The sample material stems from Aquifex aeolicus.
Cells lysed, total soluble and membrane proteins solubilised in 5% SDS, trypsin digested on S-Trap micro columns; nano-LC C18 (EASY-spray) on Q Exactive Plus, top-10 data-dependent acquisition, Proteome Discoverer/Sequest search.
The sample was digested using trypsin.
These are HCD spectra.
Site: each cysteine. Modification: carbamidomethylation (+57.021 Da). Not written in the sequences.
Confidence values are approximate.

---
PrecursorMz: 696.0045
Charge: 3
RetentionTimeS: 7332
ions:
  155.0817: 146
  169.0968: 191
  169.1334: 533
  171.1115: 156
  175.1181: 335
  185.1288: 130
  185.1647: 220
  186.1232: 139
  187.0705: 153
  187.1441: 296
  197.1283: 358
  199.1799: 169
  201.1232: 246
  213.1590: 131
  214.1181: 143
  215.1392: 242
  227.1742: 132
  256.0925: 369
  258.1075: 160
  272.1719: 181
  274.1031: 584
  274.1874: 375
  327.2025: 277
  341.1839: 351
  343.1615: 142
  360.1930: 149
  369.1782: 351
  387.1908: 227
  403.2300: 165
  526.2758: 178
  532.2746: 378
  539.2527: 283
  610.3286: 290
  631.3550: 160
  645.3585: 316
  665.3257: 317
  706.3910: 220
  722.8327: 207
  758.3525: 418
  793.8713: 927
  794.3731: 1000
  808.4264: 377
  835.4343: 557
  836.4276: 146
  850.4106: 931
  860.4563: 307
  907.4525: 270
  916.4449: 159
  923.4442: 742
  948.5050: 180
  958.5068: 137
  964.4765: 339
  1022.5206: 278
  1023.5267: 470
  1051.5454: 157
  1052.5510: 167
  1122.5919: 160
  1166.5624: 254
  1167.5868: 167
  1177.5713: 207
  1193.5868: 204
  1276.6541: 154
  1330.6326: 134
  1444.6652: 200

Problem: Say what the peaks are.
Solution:
m/z 175.1181: y1
m/z 274.1874: y2
m/z 403.2300: y3
m/z 532.2746: y4
m/z 645.3585: y5
m/z 808.4264: y6
m/z 923.4442: y7
m/z 1051.5454: y8
m/z 526.2758: y8^2+
m/z 1166.5624: y9
m/z 665.3257: y10^2+
m/z 1444.6652: y11
m/z 722.8327: y11^2+
m/z 758.3525: y12^2+
m/z 793.8713: y13^2+
m/z 850.4106: y14^2+
m/z 274.1031: b3
m/z 387.1908: b4
m/z 256.0925: b3-H2O
m/z 369.1782: b4-H2O
m/z 185.1288: internal LA
m/z 187.0705: internal AD
m/z 187.1441: internal TL-CO
m/z 197.1283: internal TL-H2O
m/z 199.1799: internal LL-CO
m/z 215.1392: internal TL
m/z 227.1742: internal LL
m/z 258.1075: internal AAD
m/z 794.3731: y13^2+ iso1
m/z 1052.5510: y8 iso1

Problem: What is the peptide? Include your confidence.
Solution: GDTLLAADYDKDYIEEVR
Confidence: very high, 99%

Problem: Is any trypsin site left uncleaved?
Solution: 1 missed: after K11.

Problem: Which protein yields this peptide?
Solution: CN hydrolase domain-containing protein (aq_103, O66508), residues 220 to 237.